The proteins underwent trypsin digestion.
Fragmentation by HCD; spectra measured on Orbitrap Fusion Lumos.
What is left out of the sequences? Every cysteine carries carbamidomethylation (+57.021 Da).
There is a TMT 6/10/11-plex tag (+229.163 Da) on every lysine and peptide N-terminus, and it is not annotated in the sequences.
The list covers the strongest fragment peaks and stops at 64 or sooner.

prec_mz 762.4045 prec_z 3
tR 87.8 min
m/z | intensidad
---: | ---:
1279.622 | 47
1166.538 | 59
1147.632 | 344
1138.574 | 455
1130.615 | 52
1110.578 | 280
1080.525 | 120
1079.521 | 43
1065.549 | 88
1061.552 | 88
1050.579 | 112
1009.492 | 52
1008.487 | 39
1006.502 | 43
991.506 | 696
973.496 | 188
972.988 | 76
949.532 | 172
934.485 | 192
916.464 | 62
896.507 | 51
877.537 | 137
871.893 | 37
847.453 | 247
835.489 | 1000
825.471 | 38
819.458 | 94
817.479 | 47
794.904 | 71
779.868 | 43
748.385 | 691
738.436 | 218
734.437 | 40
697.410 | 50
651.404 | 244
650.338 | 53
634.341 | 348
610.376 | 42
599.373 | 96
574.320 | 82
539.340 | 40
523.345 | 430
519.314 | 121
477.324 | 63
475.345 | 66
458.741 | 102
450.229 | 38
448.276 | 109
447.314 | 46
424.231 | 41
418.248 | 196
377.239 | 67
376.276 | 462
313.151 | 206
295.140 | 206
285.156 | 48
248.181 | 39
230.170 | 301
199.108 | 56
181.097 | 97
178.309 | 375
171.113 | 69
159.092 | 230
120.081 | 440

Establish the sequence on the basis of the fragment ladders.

The neutral mass is 2284.192 Da for the 3+ precursor at m/z 762.4045.

Reading the y ions from the C-terminus, with water plus a proton (19.018) as the start:
y1 376.276: +357.258 = K(+229.16)
y2 523.345: +147.069 = F
y3 651.404: +128.059 = Q
y4 738.436: +87.032 = S
y5 835.489: +97.053 = P
y6 949.532: +114.043 = N
y7 1050.579: +101.047 = T
y8 1147.632: +97.053 = P
What remains between the final y ion and the whole peptide (MH+)? 1137.57 = a stretch of undetermined residues

The b ladder begins at 1.007 (a proton) and is read from the N-terminus:
b1 377.239: +376.232 = F with the terminal +229.16
b2 448.276: +71.037 = A
b3 519.314: +71.038 = A
b4 634.341: +115.027 = D
b5 748.385: +114.044 = N
b6 847.453: +99.068 = V
b7 934.485: +87.032 = S
b8 991.506: +57.021 = G
b9 1138.574: +147.068 = F

Peptide: FAADNVSGFPTNPSQFK | calculated mass: 2284.189 Da.

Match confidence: very strong
Ion assignments: {"120.081": "imm F", "171.113": "int PT-CO", "181.097": "int PT-H2O", "199.108": "int PT", "230.170": "intact tag", "295.140": "int PTN-H2O", "313.151": "int PTN", "376.276": "y1", "377.239": "b1", "418.248": "y5(2+)", "448.276": "b2", "519.314": "b3", "523.345": "y2", "574.320": "y8(2+)", "634.341": "b4", "651.404": "y3", "738.436": "y4", "748.385": "b5", "817.479": "y5-H2O", "819.458": "a6", "835.489": "y5", "847.453": "b6", "934.485": "b7", "949.532": "y6", "973.496": "b8-H2O", "991.506": "b8", "1050.579": "y7", "1110.578": "a9", "1130.615": "y8-NH3", "1138.574": "b9", "1147.632": "y8"}